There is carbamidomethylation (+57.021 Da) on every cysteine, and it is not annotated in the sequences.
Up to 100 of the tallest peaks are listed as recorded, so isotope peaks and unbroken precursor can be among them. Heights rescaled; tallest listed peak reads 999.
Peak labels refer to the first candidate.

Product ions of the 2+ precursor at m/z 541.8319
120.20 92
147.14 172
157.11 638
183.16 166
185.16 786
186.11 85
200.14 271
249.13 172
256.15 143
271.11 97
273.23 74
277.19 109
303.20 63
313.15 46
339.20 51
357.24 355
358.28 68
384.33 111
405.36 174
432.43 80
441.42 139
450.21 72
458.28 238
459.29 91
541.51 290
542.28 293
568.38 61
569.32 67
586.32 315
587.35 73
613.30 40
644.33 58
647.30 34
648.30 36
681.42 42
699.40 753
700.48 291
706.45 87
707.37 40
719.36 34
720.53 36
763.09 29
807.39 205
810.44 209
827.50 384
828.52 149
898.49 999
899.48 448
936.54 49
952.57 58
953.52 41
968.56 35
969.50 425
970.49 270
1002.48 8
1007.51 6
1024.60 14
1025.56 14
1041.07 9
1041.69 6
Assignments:
898.49	y8
185.16	b2
699.40	y6
157.11	a2
899.48	y8 M+1
969.50	y9
827.50	y7
357.24	y3
586.32	y5
700.48	y6 M+1
970.49	y9 M+1
458.28	y4
810.44	y7-NH3
405.36	y7-H2O++
147.14	y1
828.52	y7 M+1
256.15	b3
384.33	b4
459.29	y4 M+1
587.35	y5 M+1
358.28	y3 M+1
569.32	y5-NH3
568.38	y5-H2O
952.57	y9-NH3
339.20	y3-H2O
936.54	b9
681.42	y6-H2O
953.52	y9-NH3 M+1
What it could be: {"LAAQLQTPIK": "99%"}
Modified residues: none; Elemental formula: C49H87N13O14; Calculated mass: 1081.6495 Da; Mass error: -0.3 ppm; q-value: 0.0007; Taxon: Danio rerio

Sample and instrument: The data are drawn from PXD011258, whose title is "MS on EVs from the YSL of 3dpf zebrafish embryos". Source species: Danio rerio. Sample details: material: extracellular vesicles. Peptides were generated by digestion with trypsin. MS instrument: LTQ Orbitrap | fragmentation: HCD. Fragment tolerance: 0.5 m/z.